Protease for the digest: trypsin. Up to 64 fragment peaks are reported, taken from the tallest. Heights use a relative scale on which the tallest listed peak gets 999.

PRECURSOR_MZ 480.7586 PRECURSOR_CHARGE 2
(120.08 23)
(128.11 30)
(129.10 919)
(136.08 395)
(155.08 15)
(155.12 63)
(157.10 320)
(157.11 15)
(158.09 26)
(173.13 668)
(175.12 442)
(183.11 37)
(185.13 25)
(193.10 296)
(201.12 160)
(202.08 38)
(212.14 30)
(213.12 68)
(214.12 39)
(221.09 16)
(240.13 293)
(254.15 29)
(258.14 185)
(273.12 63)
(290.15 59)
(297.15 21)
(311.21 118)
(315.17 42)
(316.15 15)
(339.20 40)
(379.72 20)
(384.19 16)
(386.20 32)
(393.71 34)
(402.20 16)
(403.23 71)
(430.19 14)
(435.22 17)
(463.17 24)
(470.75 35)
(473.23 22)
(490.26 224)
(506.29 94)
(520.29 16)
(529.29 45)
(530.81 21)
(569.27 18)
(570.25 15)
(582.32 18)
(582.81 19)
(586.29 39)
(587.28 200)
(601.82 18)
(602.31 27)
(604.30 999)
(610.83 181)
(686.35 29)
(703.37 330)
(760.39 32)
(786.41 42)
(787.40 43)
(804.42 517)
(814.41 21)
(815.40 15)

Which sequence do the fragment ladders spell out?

Precursor record: m/z 480.7586 | charge 2+ | neutral mass 959.503 Da.

y series, read from the C-terminus, starting from water plus a proton (19.018):
y1 175.12: +156.10 = R
y2 290.15: +115.03 = D
y3 403.23: +113.08 = L/I
y4 490.26: +87.03 = S
y5 604.30: +114.04 = N
y6 703.37: +99.07 = V
y7 804.42: +101.05 = T
Final y -> MH+: 156.09 = a gap consistent with R, or G + V

b ladder as read from the N-terminus, with a proton (1.007) as the base:
b? 157.10: +156.09 = a gap consistent with R, or G + V
b? 258.14: +101.04 = T

The steps fix [156.09]TVNSLDR, where a mass stands for residues that they leave open. L is written for L/I.

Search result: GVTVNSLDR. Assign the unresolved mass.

GV accounts for the 156.09 gap (calc. 156.090).
Total: 959.504 Da calculated, 959.503 Da from the precursor.

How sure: confident
Assigned peaks: 129.10: a2, 157.10: b2, 157.11: y1-H2O, 158.09: y1-NH3, 173.13: int. VT-CO, 175.12: y1, 183.11: int. VT-H2O, 201.12: int. VT, 202.08: int. NS, 214.12: int. VN, 240.13: b3-H2O, 258.14: b3, 273.12: y2-NH3, 290.15: y2, 297.15: int. TVN-H2O, 315.17: int. TVN, 316.15: int. SLD, 339.20: b4-H2O, 386.20: y3-NH3, 402.20: int. TVNS, 403.23: y3, 430.19: int. NSLD, 473.23: y4-NH3, 490.26: y4, 586.29: y5-H2O, 587.28: y5-NH3, 604.30: y5, 686.35: y6-NH3, 703.37: y6, 787.40: y7-NH3, 804.42: y7